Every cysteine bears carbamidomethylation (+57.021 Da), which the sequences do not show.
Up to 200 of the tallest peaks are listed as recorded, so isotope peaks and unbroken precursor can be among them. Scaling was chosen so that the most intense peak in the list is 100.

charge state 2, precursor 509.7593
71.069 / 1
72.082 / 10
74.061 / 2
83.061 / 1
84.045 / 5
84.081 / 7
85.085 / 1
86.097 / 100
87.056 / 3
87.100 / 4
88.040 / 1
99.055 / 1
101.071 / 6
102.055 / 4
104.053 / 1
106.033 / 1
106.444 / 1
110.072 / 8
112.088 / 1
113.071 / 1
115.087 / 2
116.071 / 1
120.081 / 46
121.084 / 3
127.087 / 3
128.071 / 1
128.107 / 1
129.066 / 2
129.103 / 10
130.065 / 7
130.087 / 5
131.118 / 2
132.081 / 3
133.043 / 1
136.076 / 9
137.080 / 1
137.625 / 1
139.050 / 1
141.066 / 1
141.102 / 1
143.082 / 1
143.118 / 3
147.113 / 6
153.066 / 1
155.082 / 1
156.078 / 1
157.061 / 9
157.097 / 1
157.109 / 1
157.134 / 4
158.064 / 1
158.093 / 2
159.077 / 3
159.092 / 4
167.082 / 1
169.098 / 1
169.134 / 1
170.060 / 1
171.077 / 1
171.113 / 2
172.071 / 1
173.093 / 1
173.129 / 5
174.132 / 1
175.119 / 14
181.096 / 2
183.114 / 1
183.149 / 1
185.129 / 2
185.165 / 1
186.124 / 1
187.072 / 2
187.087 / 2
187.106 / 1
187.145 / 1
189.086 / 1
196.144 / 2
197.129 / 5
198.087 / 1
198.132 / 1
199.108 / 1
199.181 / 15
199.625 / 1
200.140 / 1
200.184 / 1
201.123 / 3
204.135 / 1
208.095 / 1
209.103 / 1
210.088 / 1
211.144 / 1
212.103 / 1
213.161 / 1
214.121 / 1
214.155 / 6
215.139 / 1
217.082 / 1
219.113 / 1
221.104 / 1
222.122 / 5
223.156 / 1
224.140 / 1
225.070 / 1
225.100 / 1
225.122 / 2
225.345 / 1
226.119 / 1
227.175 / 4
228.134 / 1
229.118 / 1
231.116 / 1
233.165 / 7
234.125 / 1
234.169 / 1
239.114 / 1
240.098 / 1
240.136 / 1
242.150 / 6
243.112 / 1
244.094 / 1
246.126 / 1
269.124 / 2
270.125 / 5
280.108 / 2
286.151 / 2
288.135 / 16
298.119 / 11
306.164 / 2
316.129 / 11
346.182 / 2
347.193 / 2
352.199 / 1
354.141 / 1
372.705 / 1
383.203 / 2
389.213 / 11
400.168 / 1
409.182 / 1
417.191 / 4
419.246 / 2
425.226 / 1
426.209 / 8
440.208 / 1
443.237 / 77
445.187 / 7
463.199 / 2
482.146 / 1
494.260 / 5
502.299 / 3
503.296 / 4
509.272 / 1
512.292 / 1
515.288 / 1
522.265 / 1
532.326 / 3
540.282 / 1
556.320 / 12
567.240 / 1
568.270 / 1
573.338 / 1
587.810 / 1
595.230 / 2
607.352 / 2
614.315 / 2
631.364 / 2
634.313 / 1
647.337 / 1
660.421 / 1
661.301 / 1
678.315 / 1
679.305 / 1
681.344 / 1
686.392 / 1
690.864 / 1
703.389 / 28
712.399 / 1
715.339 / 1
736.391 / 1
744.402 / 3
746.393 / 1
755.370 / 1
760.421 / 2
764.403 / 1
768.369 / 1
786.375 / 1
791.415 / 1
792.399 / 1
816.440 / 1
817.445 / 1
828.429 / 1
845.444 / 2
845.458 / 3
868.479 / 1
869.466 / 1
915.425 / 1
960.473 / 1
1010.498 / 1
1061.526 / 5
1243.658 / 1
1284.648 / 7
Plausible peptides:
- EWFIPGNR: confident
Mods: none; Formula: C48H67N13O12; Calculated monoisotopic mass: 1017.5032 Da; Matched intensity: 55%; Backbone bonds with an ion: 5 of 7; Taxon: Enterobacter cloacae; Measured neutral mass: 1017.504 Da; Residues the ladder does not order: E1-W2, G6-N7
Peaks accounted for: y(1) 175.119 | y(3) 346.182 | y(4) 443.237 | y(4)++ 222.122 | y(5) 556.320 | y(6) 703.389 | y(6)++ 352.199 | b(2) 316.129 | b(3) 463.199 | y(1)-H2O 157.109 | y(1)-NH3 158.093 | y(4)-H2O 425.226 | y(4)-NH3 426.209 | b(2)-H2O 298.119 | b(3)-H2O 445.187 | a(1) 102.055 | a(2) 288.135 | internal PG-CO 127.087 | internal PG 155.082 | internal GN 172.071 | internal IP-CO 183.149 | internal IP 211.144 | internal PGN 269.124 | immonium E-H2O 84.045 | immonium L/I 86.097 | immonium N 87.056 | immonium R-NH3 112.088 | immonium F 120.081 | immonium W 159.092 | immonium L/I M+1 87.100 | immonium F M+1 121.084

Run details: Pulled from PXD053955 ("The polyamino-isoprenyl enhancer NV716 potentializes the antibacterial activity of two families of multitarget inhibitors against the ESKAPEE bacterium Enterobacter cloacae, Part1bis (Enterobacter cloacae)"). Sample from Enterobacter cloacae. Sample details: strain: ATCC 23355; material: cell lysate; extract: streptavidin enrichment of click-labelled proteins. The sample was digested using trypsin. Mass spectrometer: Q Exactive Plus. Note that fragments of known charge are reported as if singly charged.